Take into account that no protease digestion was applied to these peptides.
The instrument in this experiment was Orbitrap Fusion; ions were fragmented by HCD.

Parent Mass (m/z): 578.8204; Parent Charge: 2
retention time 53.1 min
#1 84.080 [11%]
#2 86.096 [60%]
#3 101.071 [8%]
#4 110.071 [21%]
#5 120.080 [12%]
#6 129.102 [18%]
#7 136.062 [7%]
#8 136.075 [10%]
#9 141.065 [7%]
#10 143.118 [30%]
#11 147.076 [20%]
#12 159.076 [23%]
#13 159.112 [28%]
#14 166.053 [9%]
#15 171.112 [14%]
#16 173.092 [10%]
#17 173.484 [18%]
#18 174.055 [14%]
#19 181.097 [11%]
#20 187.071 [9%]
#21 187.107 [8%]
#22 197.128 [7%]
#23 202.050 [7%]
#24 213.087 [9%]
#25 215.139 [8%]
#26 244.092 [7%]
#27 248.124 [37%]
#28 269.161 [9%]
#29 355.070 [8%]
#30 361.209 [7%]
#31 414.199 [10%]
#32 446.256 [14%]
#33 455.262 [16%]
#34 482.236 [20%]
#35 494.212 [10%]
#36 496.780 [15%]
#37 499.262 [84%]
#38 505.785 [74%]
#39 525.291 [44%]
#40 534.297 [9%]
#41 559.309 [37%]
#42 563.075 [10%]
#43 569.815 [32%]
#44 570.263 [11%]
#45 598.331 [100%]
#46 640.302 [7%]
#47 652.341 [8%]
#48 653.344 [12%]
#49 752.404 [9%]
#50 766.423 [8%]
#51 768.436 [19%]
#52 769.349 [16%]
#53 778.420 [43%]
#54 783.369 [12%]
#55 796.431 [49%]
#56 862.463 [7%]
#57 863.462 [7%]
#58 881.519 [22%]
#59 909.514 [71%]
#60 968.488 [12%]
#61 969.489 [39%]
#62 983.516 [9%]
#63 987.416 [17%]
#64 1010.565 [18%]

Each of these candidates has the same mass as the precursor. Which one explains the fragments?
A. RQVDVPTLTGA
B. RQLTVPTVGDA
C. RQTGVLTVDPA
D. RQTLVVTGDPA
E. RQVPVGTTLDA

A, RQVDVPTLTGA. The b and y ion matches total 12 for A, 1 for B, 2 for C, 2 for D and 1 for E.

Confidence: 99%
Fragment assignments:
86.096  imm. L/I
101.071  imm. Q
141.065  int TG-H2O
147.076  y2
159.076  int TG
197.128  int VP
215.139  int TL
248.124  y3
361.209  y4
446.256  b8-H2O^2+
455.262  b8^2+
482.236  b4-NH3
496.780  b9-H2O^2+
499.262  b4
505.785  b9^2+
525.291  b10-H2O^2+
534.297  b10^2+
559.309  y6
569.815  prec-H2O^2+
598.331  b5
768.436  a7
778.420  b7-H2O
796.431  b7
881.519  a8
909.514  b8
1010.565  b9